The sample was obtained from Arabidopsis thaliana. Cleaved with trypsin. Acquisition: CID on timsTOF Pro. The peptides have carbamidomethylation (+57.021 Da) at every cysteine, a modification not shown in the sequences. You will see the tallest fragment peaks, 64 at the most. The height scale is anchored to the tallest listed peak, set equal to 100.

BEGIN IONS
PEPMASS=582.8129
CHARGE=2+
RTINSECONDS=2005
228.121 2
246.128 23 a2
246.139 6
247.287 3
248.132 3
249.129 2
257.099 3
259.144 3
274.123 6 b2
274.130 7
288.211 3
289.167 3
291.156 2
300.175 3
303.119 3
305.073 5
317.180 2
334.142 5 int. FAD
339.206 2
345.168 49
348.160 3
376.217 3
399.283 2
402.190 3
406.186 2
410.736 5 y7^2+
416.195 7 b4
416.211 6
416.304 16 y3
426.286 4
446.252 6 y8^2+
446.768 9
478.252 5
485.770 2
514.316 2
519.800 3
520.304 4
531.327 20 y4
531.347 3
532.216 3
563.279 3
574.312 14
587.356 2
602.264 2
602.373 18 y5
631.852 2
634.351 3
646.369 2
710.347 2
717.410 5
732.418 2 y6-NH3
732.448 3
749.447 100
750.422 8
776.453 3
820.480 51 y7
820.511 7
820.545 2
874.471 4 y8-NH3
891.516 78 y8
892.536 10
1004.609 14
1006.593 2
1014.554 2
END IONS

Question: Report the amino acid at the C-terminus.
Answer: R = arginine.

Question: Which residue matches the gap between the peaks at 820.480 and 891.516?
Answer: The gap amounts to 71.036; the matching residue is alanine (A) at residue mass 71.037.

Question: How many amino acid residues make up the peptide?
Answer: The peptide has 10 residues.

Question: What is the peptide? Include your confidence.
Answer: CLAAFADKIR (99%)

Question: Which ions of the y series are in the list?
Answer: y3, y4, y5, y7 and y8.

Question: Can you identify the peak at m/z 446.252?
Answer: Peak at m/z 446.252, assigned y8^2+: the last 8 residues (AAFADKIR), charge 2+.